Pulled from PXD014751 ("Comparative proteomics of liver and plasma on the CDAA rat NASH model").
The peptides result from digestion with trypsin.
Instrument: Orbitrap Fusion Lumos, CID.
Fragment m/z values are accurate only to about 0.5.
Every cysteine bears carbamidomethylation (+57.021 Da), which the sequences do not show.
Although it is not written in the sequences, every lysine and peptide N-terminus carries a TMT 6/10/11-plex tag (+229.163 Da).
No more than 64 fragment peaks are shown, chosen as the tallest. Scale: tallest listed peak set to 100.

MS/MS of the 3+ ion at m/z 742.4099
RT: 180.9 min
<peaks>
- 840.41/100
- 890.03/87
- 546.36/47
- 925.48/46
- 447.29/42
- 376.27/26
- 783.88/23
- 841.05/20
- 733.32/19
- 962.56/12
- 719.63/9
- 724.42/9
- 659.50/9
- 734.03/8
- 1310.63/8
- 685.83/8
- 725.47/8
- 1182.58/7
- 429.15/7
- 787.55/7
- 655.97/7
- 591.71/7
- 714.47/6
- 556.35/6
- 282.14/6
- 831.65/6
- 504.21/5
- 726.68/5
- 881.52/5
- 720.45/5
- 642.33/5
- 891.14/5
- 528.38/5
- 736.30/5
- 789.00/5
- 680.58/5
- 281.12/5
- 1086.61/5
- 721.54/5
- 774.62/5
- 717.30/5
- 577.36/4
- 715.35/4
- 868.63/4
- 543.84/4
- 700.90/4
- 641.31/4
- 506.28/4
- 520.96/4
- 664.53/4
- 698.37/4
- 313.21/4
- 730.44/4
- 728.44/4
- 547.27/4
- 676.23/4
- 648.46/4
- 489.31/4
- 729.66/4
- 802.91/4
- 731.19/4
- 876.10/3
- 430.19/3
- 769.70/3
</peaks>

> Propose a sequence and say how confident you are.
- FLYEEEAAQQQLVAK (very high)

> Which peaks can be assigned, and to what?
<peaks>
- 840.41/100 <b12++>
- 890.03/87 <b13++>
- 546.36/47 <y3>
- 925.48/46 <b14++ or y14++>
- 447.29/42 <y2>
- 376.27/26 <y1>
- 783.88/23 <b11++>
- 841.05/20 <?>
- 733.32/19 <?>
- 962.56/12 <?>
- 719.63/9 <b10++>
- 724.42/9 <?>
- 659.50/9 <y4>
- 734.03/8 <?>
- 1310.63/8 <b9>
- 685.83/8 <?>
- 725.47/8 <?>
- 1182.58/7 <b8>
- 429.15/7 <?>
- 787.55/7 <y5>
- 655.97/7 <b9++>
- 591.71/7 <?>
- 714.47/6 <?>
- 556.35/6 <b7++>
- 282.14/6 <?>
- 831.65/6 <?>
- 504.21/5 <?>
- 726.68/5 <?>
- 881.52/5 <?>
- 720.45/5 <?>
- 642.33/5 <?>
- 891.14/5 <?>
- 528.38/5 <y3-H2O>
- 736.30/5 <?>
- 789.00/5 <?>
- 680.58/5 <?>
- 281.12/5 <?>
- 1086.61/5 <?>
- 721.54/5 <?>
- 774.62/5 <?>
- 717.30/5 <?>
- 577.36/4 <?>
- 715.35/4 <?>
- 868.63/4 <y13++>
- 543.84/4 <?>
- 700.90/4 <?>
- 641.31/4 <?>
- 506.28/4 <?>
- 520.96/4 <?>
- 664.53/4 <?>
- 698.37/4 <?>
- 313.21/4 <?>
- 730.44/4 <?>
- 728.44/4 <?>
- 547.27/4 <?>
- 676.23/4 <?>
- 648.46/4 <?>
- 489.31/4 <?>
- 729.66/4 <?>
- 802.91/4 <?>
- 731.19/4 <?>
- 876.10/3 <?>
- 430.19/3 <?>
- 769.70/3 <?>
</peaks>

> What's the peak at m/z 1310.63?
m/z 1310.63: b9, the first 9 residues (FLYEEEAAQ), charge 1+.

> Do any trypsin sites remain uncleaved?
Missed sites: 0.